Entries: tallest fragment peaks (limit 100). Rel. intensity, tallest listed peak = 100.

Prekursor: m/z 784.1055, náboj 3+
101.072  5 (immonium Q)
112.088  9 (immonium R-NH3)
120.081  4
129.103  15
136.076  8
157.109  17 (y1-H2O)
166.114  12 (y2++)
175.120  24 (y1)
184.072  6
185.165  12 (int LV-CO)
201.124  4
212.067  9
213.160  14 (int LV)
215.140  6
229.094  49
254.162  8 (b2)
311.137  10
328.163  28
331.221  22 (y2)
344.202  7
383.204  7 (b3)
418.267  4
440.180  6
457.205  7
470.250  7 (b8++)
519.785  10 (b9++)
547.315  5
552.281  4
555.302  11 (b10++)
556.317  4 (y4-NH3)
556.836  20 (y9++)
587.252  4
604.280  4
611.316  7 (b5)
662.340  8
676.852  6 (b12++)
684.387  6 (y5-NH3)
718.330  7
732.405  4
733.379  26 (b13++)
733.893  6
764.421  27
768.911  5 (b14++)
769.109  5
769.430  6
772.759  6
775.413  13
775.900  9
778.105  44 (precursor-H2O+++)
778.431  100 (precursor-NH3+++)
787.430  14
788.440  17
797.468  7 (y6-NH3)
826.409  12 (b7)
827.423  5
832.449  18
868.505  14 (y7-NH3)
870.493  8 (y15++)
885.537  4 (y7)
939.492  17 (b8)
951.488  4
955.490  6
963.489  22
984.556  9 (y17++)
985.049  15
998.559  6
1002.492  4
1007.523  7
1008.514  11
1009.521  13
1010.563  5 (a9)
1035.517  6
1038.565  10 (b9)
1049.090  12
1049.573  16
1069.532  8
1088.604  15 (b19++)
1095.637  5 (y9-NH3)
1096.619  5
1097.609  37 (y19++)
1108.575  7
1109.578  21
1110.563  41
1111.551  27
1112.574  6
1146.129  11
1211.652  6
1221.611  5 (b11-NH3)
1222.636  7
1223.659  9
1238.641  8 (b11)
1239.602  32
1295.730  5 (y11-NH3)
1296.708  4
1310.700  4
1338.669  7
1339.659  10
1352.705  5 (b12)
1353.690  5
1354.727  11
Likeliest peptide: RPEVESQLVAENIALQLERR - 99%
Formula: C100H172N32O33; Error: +7.7 ppm; Share of listed intensity explained: 45%; Protein's organism: Nitratidesulfovibrio vulgaris; Precursor neutral mass: 2349.295 Da
Likely interfering peptide: NNVEFMVADEASLK (2+), giving b2 229.094, b3 328.163, y4 418.267, b4 457.205, y5 547.315, y6 662.340, y8 832.449, y9 963.489, y11 1239.602, y12 1338.669

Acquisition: Species listed for the study: Nitratidesulfovibrio vulgaris str. Hildenborough and Methanococcus maripaludis S2. Recorded for this sample: material: whole cells; medium: CCMA medium, anaerobic, 37 °C; time: stationary phase. Digest: trypsin. MS2 spectra: HCD, acquired on Orbitrap Exploris 480.